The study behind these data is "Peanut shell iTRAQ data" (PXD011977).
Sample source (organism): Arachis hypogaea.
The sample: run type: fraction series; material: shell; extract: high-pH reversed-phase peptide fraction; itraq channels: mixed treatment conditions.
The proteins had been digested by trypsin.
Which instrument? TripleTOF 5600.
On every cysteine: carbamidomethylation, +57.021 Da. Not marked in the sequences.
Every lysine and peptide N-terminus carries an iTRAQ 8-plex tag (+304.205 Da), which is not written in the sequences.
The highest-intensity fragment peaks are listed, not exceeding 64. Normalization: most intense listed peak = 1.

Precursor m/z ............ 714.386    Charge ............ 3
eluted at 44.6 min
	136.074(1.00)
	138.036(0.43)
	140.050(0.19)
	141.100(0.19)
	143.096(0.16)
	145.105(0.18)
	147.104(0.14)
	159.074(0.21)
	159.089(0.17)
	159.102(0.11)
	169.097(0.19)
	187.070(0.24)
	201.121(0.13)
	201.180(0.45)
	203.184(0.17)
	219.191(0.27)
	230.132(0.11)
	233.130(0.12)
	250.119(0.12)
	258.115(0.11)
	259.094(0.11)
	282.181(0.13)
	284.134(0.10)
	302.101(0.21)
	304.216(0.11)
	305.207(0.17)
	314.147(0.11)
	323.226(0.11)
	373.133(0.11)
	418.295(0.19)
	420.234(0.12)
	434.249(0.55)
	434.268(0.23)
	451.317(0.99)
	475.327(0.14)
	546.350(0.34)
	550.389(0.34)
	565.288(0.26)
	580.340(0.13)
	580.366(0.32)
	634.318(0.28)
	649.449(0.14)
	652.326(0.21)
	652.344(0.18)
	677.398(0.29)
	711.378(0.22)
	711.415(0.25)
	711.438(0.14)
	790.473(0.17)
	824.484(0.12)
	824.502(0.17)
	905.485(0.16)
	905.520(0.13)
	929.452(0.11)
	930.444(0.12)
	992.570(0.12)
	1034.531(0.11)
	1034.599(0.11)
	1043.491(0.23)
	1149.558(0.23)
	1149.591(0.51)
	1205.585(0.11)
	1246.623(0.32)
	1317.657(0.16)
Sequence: LGAMLDEDPALMEK
Match probability: 0.99
Mods: only the fixed ones
Elemental formula: C79[13C]14H157N21[15N]2O29S2
Calculated monoisotopic mass: 2140.1369 Da
Share of listed intensity explained: 30%
Measured neutral mass: 2140.136 Da
Order taken from the database: none
Assignments:
  282.181 internal PAL
  418.295 b1
  451.317 y1
  475.327 b2
  546.350 b3
  580.366 y2
  677.398 b4
  711.415 y3
  790.473 b5
  824.484 y4
  905.520 b6
  992.570 y6
  1034.531 b7
  1149.591 b8
  1246.623 b9
  1317.657 b10